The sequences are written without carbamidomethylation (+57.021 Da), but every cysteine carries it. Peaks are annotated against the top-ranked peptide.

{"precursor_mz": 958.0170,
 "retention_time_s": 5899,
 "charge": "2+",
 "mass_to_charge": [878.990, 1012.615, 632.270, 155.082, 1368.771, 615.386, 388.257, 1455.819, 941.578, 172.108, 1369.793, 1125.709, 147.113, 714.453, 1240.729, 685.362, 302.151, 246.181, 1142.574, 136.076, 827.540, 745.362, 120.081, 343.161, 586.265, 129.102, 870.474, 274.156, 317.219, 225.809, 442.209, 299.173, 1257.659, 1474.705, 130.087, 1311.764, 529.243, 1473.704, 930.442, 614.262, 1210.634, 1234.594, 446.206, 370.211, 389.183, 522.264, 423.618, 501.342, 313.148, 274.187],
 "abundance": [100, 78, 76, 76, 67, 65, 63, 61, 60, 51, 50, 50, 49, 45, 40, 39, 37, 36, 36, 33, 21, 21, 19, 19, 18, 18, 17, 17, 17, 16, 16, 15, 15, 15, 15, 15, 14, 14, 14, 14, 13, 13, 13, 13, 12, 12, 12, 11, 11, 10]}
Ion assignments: 120.081 F immonium | 129.102 y1-18 | 130.087 y1-17 | 147.113 y1 | 155.082 int. PG | 246.181 y2 | 299.173 int. LAN | 302.151 int. PGF | 313.148 b4 | 317.219 y3 | 370.211 int. NIAA | 388.257 y4 | 389.183 int. PGFS | 442.209 b5-18 | 446.206 int. PGFSG | 501.342 y5 | 529.243 b6-18 | 586.265 b7-18 | 615.386 y6 | 714.453 y7 | 827.540 y8 | 870.474 y18-17(2+) | 878.990 y18(2+) | 941.578 y9 | 1012.615 y10 | 1125.709 y11 | 1240.729 y12 | 1311.764 y13 | 1368.771 y14 | 1455.819 y15
Putative IDs: {"GTPGFSGADLANLVNIAAVK": "99%"}
Elemental formula: C85H139N23O27 | Theoretical neutral mass: 1914.0211 Da | Precursor error: -0.9 ppm | Explained intensity: 69% | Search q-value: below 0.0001 | Observed mass: 1914.019 Da | Residues the ladder does not order: G1-T2, P3-G4

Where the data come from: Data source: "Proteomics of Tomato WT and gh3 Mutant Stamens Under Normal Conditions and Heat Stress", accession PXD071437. The sample under study is from Solanum lycopersicum. Recorded for this sample: strain: Micro-Tom; material: stamens from 10 mm floral buds. For digestion, trypsin was used. The measurements were made on Q Exactive.